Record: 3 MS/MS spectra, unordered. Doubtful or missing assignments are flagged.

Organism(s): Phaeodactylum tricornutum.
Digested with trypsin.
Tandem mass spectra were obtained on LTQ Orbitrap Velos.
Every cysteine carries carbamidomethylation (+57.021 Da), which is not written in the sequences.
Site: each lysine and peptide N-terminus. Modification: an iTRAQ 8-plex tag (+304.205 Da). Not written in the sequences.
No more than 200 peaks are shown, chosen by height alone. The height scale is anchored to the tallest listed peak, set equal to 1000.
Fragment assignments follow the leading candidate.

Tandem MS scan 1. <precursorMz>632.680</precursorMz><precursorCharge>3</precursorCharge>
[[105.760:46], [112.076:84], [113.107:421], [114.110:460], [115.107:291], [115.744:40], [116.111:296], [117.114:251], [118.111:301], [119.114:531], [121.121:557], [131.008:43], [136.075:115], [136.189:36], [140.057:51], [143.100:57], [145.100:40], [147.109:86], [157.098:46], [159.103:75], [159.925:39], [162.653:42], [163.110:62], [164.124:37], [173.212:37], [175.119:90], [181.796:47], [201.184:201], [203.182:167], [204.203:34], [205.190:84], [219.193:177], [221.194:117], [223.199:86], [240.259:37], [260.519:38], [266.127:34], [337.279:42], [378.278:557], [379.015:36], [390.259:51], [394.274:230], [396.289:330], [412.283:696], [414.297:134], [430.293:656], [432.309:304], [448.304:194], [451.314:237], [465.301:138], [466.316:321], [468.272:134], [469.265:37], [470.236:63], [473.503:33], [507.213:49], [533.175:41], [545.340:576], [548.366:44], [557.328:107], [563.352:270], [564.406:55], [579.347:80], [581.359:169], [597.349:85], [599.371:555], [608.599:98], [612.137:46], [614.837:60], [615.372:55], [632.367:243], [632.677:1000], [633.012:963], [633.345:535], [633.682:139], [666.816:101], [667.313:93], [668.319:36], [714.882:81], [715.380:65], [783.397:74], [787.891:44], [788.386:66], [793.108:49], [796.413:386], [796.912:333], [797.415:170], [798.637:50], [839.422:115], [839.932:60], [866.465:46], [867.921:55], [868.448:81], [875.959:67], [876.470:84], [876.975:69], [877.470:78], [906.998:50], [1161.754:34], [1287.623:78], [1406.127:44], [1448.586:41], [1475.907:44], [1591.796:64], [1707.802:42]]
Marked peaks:
- precursor+++, 632.677
- precursor+++ isotope, 633.012
- tag reporter, 121.121
- precursor+++ 2nd isotope, 633.345
- tag reporter, 119.114
- tag reporter, 114.110
- tag reporter, 113.107
- tag reporter, 118.111
- tag reporter, 116.111
- tag reporter, 115.107
- tag reporter, 117.114
- y1, 451.314
- precursor+++ 3rd isotope, 633.682
- b1, 468.272
- imm. Y, 136.075
- y6++, 557.328
- b8++, 666.816
- b8++ isotope, 667.313
- y9++, 714.882
- y9++ isotope, 715.380
- b5++, 470.236
- y7++, 614.837
- y2, 564.406
Rank 1: YAEDRYTEIK [strong]
Mods: only the fixed ones | Explained intensity: 40% | Residues the ladder does not order: A2-E3, Y6-E8

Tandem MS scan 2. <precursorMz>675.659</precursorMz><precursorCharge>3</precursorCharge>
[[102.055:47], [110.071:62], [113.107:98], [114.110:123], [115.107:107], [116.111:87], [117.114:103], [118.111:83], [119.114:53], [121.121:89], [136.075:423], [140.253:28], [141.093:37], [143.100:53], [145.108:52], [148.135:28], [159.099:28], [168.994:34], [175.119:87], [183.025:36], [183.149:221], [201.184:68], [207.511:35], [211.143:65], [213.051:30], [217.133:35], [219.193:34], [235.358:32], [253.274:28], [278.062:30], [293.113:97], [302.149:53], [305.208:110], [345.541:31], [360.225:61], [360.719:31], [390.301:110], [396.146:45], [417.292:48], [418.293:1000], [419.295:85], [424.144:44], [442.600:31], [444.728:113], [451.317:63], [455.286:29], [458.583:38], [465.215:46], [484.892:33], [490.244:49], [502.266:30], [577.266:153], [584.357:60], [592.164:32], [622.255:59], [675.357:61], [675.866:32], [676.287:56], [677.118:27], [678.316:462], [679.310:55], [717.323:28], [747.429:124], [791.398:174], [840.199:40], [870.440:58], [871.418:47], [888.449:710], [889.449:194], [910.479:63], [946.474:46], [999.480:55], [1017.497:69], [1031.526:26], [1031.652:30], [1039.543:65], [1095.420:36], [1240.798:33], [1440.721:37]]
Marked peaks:
- b1, 418.293
- y8, 888.449
- y6, 678.316
- imm. Y, 136.075
- int. PL-CO, 183.149
- y8 isotope, 889.449
- y7, 791.398
- y5, 577.266
- b4-H3PO4, 747.429
- tag reporter, 114.110
- y8++, 444.728
- a1, 390.301
- tag reporter, 115.107
- tag reporter, 117.114
- tag reporter, 113.107
- int. YE, 293.113
- tag reporter, 121.121
- tag reporter, 116.111
- y1, 175.119
- b1 isotope, 419.295
- tag reporter, 118.111
- y9, 1017.497
- b6-H3PO4, 1039.543
- int. PL, 211.143
- y8-H2O, 870.440
- y9-H2O, 999.480
- tag reporter, 119.114
- y8-NH3, 871.418
- imm. E, 102.055
Rank 1: IPS[Phospho]YYEPLTSNNSR [very strong]
Mods: phosphorylation on S3 | Explained intensity: 71% | Residues the ladder does not order: P2-Y5, S10-S13

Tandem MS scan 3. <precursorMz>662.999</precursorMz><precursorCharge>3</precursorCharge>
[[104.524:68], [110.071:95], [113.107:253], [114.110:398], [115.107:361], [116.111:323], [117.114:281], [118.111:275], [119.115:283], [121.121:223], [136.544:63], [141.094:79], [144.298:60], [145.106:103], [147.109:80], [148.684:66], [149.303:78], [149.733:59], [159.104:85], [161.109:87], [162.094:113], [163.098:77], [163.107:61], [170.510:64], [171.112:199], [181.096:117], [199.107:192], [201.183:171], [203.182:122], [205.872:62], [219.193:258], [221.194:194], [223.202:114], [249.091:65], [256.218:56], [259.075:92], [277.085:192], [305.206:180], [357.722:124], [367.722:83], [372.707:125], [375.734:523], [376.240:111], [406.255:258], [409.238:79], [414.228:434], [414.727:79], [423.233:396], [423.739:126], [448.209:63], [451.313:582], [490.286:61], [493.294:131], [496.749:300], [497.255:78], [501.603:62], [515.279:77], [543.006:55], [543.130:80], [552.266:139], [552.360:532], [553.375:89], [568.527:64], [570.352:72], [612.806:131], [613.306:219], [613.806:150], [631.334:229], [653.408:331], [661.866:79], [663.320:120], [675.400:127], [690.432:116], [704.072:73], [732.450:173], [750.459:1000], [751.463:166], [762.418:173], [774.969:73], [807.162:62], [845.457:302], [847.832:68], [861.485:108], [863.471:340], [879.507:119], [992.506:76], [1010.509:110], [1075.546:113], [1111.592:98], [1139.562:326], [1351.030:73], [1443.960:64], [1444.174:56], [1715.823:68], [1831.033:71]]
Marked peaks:
- y4, 750.459
- y1, 451.313
- y2, 552.360
- y4++, 375.734
- tag reporter, 114.110
- tag reporter, 115.107
- b6-H3PO4, 863.471
- y3, 653.408
- tag reporter, 116.111
- tag reporter, 119.115
- tag reporter, 117.114
- tag reporter, 118.111
- b1, 406.255
- tag reporter, 113.107
- tag reporter, 121.121
- y4-H2O, 732.450
- b5-H3PO4, 762.418
- y4 isotope, 751.463
- b2, 493.294
- b4-H3PO4, 675.400
- y5, 879.507
- b7-H3PO4, 1010.509
- y5-H2O, 861.485
Rank 1: TSLS[Phospho]STM[Oxidation]EPTTK [moderate] or TSLSS[Phospho]TM[Oxidation]EPTTK [very weak]
These differ only in where the modification sits.